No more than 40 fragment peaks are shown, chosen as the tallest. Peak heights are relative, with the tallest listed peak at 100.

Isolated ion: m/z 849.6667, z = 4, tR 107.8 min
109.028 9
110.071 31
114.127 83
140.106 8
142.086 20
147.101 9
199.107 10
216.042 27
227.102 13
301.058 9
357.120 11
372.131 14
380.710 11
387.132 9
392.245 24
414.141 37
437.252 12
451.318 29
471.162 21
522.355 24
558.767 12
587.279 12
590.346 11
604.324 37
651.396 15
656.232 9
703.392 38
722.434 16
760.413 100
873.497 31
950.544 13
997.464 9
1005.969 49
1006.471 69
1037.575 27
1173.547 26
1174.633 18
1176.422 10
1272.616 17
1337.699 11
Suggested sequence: [TMTpro]-SPDVGLY[Phospho]GVIPEC[Carbamidomethyl]GETYHSDLAEAK[TMTpro] (prob. 0.99)
Mods: a TMTpro tag on the N-terminus, phosphorylation on Y7, carbamidomethylation on C13 and a TMTpro tag on K25
Chemical formula: C134[13C]14H230N31[15N]4O51PS
Theoretical neutral mass: 3394.6289 Da
Explained intensity: 77%
Bond coverage: 16 of 24
From protein: Ras GTPase-activating-like protein IQGAP1 (IQGAP1, P46940)
Protein positions: 648-672
Measured neutral mass: 3394.638 Da
Order not shown by the fragments: P2-D3, Y7-G8, P11-T16, D20-L21
Interpreted peaks: immonium H at 110.071, int(PE-28) at 199.107, immonium Y(ph) at 216.042, int(PE) at 227.102, int(Y[Phospho]G) at 301.058, int(LY[Phospho]) at 357.120, int(PEC[Carbamidomethyl]) at 387.132, b(1) at 392.245, int(GLY[Phospho]) at 414.141, y(1) at 451.318, int(GLY[Phospho]G) at 471.162, y(2) at 522.355, b(3) at 604.324, y(3) at 651.396, b(4) at 703.392, y(4) at 722.434, b(5) at 760.413, b(6) at 873.497, y(6) at 950.544, y(15)-17^2+ at 997.464, y(15)^2+ at 1005.969, y(15)^2+ 13C at 1006.471, y(7) at 1037.575, b(8) at 1173.547, y(8) at 1174.633, b(9) at 1272.616, y(9) at 1337.699

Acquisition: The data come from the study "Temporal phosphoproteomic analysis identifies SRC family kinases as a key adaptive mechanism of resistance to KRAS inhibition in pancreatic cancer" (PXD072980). Organism(s): Homo sapiens. Sample details: strain: SW1990; material: pancreatic cancer cells. Enzyme used for proteolysis: trypsin. Mass spectrometer: Orbitrap Exploris 480. Fragmentation method: HCD.